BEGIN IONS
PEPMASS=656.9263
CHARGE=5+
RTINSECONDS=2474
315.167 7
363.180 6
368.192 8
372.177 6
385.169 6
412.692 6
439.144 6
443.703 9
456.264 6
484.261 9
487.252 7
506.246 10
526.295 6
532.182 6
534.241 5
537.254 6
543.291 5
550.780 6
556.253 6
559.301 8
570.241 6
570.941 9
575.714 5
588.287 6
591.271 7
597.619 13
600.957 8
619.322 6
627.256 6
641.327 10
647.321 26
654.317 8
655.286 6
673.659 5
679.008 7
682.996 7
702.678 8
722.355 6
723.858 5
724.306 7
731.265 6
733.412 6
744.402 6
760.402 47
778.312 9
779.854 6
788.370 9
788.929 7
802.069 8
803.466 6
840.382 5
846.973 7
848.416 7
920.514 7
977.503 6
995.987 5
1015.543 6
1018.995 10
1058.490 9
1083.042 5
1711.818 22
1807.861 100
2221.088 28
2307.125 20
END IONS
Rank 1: LPC(+57.02)LYLVDSGGANLPHQAEVFPDRDHFGR
Confidence in the match: 90%
Molecular formula: C146H218N42O43S
Explained intensity: 39%
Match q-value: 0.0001
Observed mass: 3279.595 Da
Order taken from the database: L1-L4, V7-D8, S9-G11, N13-L14, H16-R29
Annotated peaks:
1807.861	y15+
760.402	b6+
647.321	b5+
2307.125	y21+
484.261	b4+
570.941	y14+++
702.678	y18+++
679.008	y17+++
456.264	a4+
363.180	int. PHQ
619.322	a5+
534.241	int. PC(+57.02)LY

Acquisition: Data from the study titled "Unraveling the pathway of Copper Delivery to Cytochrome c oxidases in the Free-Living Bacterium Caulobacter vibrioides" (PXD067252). Taxonomy: Caulobacter vibrioides NA1000. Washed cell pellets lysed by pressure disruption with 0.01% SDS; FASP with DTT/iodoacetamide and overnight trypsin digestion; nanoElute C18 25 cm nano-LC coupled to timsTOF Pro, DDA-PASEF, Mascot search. Experimental condition: strain: NA1000; material: whole cells. Protein cleavage by trypsin. Source instrument: timsTOF Pro.